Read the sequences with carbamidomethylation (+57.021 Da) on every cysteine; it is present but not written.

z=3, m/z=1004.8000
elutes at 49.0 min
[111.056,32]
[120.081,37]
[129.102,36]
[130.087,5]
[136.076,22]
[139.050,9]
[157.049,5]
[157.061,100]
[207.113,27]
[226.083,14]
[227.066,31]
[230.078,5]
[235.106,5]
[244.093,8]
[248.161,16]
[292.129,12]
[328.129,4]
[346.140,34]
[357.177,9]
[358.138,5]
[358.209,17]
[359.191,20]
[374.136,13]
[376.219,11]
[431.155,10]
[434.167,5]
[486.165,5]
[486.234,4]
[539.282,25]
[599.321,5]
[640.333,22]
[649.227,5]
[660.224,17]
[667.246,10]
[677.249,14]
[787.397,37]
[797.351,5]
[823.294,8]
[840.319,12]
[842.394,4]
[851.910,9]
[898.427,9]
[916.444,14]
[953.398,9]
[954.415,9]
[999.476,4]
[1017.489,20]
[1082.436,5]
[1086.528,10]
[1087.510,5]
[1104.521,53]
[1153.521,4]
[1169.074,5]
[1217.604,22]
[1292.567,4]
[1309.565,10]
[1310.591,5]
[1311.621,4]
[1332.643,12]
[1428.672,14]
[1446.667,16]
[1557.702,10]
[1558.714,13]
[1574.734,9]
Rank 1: (+42.01)-DSFGNDYIENLKQNDISTEFTYQTK (99%)
Modifications: acetylation on the N-terminus
Theoretical neutral mass: 3011.3672 Da
Cleavages seen: 13 of 24
Order not fixed by the main ion series: D1-L11, T24-K25
Annotation: 120.081: immonium F; 129.102: y1-H2O; 130.087: y1-NH3; 136.076: immonium Y; 207.113: internal SF-CO; 226.083: internal EN-H2O; 227.066: b2-H2O; 230.078: internal ND; 235.106: internal SF; 244.093: internal EN; 248.161: y2; 292.129: internal YQ; 357.177: internal IEN; 358.138: internal QND; 358.209: y3-H2O; 359.191: y3-NH3; 374.136: b3-H2O; 376.219: y3; 431.155: b4-H2O; 434.167: internal FGND; 486.234: internal KQND; 539.282: y4; 640.333: y5; 660.224: b6-H2O; 787.397: y6; 823.294: b7-H2O; 851.910: y14++; 898.427: y7-H2O; 916.444: y7; 999.476: y8-H2O; 1017.489: y8; 1104.521: y9; 1217.604: y10; 1332.643: y11; 1428.672: y12-H2O; 1446.667: y12; 1557.702: y13-NH3; 1558.714: y13-NH3 isotope; 1574.734: y13

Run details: Material from Homo sapiens was analysed. The proteins were cleaved with trypsin. The fragmentation method was HCD.